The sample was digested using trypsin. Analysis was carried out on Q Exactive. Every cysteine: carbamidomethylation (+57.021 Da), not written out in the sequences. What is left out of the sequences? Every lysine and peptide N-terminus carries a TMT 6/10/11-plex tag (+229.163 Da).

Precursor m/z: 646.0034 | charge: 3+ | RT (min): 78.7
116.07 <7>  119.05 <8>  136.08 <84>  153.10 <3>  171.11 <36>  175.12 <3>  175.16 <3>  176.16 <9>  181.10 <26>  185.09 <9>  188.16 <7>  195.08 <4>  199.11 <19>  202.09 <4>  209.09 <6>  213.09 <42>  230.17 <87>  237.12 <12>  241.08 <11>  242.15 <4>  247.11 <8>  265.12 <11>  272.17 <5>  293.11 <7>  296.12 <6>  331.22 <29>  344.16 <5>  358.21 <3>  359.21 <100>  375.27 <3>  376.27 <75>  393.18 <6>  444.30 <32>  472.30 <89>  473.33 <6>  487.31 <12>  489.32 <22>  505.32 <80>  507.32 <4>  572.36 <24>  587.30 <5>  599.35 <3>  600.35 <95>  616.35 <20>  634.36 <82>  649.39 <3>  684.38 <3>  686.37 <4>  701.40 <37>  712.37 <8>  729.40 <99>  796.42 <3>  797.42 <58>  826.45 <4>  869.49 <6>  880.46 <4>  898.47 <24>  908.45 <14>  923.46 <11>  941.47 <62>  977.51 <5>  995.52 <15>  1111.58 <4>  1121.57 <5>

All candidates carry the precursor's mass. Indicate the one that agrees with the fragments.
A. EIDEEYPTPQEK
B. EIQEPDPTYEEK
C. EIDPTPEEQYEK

The answer is EIQEPDPTYEEK, option B. How many b and y ions does each candidate match? 4 for A, 12 for B and 5 for C.

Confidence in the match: confident, 99%
Annotated peaks:
| m/z | ion |
|---|---|
| 376.27 | y1 |
| 505.32 | y2 |
| 634.36 | y3 |
| 797.42 | y4 |
| 898.47 | y5 |
| 995.52 | y6 |
| 359.21 | b1 |
| 472.30 | b2 |
| 600.35 | b3 |
| 729.40 | b4 |
| 826.45 | b5 |
| 941.47 | b6 |
| 487.31 | y2-H2O |
| 616.35 | y3-H2O |
| 880.46 | y5-H2O |
| 977.51 | y6-H2O |
| 712.37 | b4-NH3 |
| 923.46 | b6-H2O |
| 1121.57 | b8-H2O |
| 331.22 | a1 |
| 444.30 | a2 |
| 572.36 | a3 |
| 701.40 | a4 |
| 171.11 | int. PT-CO |
| 181.10 | int. PT-H2O |
| 185.09 | int. PD-CO |
| 199.11 | int. PT |
| 213.09 | int. PD |
| 237.12 | int. TY-CO |
| 242.15 | int. IQ |
| 247.11 | int. TY-H2O |
| 265.12 | int. TY |
| 293.11 | int. YE |
| 136.08 | Y immonium |
| 230.17 | cleaved tag |